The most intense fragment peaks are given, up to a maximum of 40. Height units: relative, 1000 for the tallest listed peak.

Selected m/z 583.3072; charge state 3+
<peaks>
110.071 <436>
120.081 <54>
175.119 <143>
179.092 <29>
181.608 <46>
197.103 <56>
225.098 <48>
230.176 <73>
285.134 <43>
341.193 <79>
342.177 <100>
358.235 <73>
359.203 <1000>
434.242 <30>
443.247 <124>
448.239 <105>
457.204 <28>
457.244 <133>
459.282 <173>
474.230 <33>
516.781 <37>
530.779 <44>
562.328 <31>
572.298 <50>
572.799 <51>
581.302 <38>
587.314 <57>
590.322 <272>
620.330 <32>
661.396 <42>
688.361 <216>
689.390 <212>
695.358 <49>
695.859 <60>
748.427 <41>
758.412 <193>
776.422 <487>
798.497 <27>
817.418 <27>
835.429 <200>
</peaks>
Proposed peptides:
1. [TMT6plex]-QTMVSHFTIDPSR [confident, 99%]
Intensity explained: 91%
Bond coverage: 11 of 12
From protein: Universal stress protein G (uspG, Q8XBT3)
Organism: Escherichia coli
Neutral mass: 1746.900 Da
Specificity: one end was not made by the enzyme
Residues whose order the peaks leave open: P11-S12
Marked peaks:
359.203: y_3
776.422: b_5
110.071: Imm-H
590.322: b_3
688.361: y_6
689.390: b_4
835.429: y_7
758.412: b_5-H2O
459.282: b_2
175.119: y_1
457.244: b_6++
448.239: b_6-H2O++
342.177: y_3-NH3
341.193: y_3-H2O
358.235: b_1
695.859: b_10++ isotope
587.314: y_5
197.103: int SH-CO
120.081: Imm-F
572.298: b_3-H2O
695.358: b_10++
225.098: int SH
530.779: b_7++
285.134: int HF
661.396: a_4
748.427: a_5
581.302: b_8++
474.230: y_4
562.328: a_3
457.204: y_4-NH3
817.418: y_7-H2O

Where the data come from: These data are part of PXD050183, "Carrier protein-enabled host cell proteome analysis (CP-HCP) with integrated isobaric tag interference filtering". This one is from Escherichia coli. Experimental condition: strain: DH5-alpha; material: cell lysate digest; medium: LB broth. The protein sample was treated with trypsin for digestion. Note that the data were acquired on Orbitrap Fusion with HCD fragmentation.